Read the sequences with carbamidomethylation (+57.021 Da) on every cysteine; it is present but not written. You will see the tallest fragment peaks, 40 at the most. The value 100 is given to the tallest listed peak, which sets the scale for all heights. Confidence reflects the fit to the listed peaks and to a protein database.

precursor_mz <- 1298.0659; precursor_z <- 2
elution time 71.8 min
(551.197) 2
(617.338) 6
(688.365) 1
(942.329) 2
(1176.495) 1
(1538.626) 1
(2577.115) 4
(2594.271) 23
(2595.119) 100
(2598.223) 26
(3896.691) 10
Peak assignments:
y6	617.338
y7	688.365
b8	942.329
prec	2595.119
Plausible peptides:
#1 DCM(+15.99)GVFTDAGLM(+15.99)FQSNTAGGTNIR (prob. 60%)
#2 another sequence or form (prob. 40%)

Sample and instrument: Digestion protease: trypsin. The instrument in this experiment was timsTOF Pro.